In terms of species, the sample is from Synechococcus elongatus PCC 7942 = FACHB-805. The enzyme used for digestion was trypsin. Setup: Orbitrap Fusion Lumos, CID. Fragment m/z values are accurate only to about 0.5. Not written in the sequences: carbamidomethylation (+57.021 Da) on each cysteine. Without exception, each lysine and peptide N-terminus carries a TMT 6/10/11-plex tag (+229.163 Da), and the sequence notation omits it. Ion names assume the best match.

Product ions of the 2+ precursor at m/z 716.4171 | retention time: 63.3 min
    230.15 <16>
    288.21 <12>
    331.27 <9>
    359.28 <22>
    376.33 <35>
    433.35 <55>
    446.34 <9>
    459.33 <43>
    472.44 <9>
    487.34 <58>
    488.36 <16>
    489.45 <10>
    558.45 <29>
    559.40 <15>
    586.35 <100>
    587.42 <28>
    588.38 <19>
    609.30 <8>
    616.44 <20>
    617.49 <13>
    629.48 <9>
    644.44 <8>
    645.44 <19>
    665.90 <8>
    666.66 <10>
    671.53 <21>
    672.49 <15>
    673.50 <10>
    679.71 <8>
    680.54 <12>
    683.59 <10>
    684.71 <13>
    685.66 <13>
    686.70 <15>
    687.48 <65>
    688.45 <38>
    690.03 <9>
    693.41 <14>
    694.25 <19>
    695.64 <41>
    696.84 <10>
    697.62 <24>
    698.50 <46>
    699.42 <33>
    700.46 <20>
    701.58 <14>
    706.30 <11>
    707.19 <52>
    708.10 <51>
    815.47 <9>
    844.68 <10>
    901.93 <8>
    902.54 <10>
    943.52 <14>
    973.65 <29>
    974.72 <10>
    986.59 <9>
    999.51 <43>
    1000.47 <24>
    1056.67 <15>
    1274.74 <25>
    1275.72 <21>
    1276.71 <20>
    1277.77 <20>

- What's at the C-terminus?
  K = lysine.

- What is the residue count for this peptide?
  The peptide has 9 residues.

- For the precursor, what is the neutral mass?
  Evaluating 2 × (m/z − 1.00728) gives 1430.820 Da.

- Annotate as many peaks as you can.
  y(1) +K = 376.33; y(5) = 844.68; y(6) +E = 973.65; y(6)++ = 487.34; b(3) +GGD = 459.33; b(6) +ELN = 815.47; b(7) +Q = 943.52; b(8) +I = 1056.67; y(1)-NH3 = 359.28; y(2)-NH3 = 472.44; p-H2O++ = 707.19; y(6) iso1 = 974.72

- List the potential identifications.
  GGDELNQIK
Assignment confidence: very high, 99%